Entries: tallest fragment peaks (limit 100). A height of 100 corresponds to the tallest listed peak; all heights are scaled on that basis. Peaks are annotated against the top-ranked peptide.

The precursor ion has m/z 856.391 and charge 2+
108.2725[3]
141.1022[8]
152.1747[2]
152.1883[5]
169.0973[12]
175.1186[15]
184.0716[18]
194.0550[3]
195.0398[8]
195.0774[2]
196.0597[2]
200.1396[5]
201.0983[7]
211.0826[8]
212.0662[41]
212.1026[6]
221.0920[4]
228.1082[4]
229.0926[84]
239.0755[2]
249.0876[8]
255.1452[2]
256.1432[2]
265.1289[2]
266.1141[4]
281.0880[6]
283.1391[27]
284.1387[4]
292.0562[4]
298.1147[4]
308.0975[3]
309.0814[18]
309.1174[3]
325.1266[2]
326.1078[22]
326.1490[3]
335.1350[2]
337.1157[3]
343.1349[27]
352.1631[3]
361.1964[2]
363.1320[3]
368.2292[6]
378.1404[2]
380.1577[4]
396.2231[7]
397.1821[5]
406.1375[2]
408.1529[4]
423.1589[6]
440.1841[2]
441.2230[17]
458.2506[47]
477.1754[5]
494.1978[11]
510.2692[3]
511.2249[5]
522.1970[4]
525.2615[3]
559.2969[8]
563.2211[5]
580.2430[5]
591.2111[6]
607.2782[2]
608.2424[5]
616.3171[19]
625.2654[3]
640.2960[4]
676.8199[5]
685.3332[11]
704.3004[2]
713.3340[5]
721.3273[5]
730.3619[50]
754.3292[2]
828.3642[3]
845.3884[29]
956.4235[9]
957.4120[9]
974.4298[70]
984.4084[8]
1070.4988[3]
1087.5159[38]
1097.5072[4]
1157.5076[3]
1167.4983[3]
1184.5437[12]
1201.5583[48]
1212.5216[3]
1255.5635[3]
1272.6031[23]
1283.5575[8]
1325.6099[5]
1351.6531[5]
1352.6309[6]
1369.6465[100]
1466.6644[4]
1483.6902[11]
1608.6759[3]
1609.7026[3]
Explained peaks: [(175.12, "y1"), (361.20, "y2"), (458.25, "y3"), (559.30, "y4"), (616.32, "y5"), (730.36, "y6"), (845.39, "y7"), (974.43, "y8"), (1087.52, "y9"), (1201.56, "y10"), (1272.60, "y11"), (1369.65, "y12"), (685.33, "y12 2+"), (1483.69, "y13"), (229.09, "b2"), (343.13, "b3"), (440.18, "b4"), (511.22, "b5"), (625.27, "b6"), (441.22, "y3-NH3"), (713.33, "y6-NH3"), (828.36, "y7-NH3"), (956.42, "y8-H2O"), (957.41, "y8-NH3"), (1255.56, "y11-NH3"), (1352.63, "y12-NH3"), (676.82, "y12-NH3 2+"), (1466.66, "y13-NH3"), (211.08, "b2-H2O"), (212.07, "b2-NH3"), (325.13, "b3-H2O"), (326.11, "b3-NH3"), (423.16, "b4-NH3"), (494.20, "b5-NH3"), (608.24, "b6-NH3"), (721.33, "b7-NH3"), (201.10, "a2"), (141.10, "internal-PA-CO"), (169.10, "internal-PA"), (212.10, "internal-NP"), (256.14, "internal-PW-CO"), (283.14, "internal-NPA"), (284.14, "internal-PW"), (396.22, "internal-PANI"), (397.18, "internal-NNPA"), (525.26, "internal-PANIE"), (640.30, "internal-PANIED")]
Likeliest peptide: NNNPANIEDNGTPWR
Confidence: confident, 99%
Modified residues: none
Monoisotopic mass: 1710.7710 Da
Matched intensity: 78%
Protein match: Structural protein (EAY07_15815, A0AAW4AQF6)
Organism: Vibrio anguillarum
Neutral mass: 1710.767 Da

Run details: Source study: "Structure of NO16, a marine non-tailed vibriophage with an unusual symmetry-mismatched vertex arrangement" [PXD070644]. The study covers Vibrio anguillarum and Elsinorevirus NO16. The sample: strain: NO16; material: purified virions; extract: S-Trap trypsin digestion; genome: MH730557. The peptides result from digestion with trypsin. Fragmentation by HCD; spectra measured on Orbitrap Exploris 240.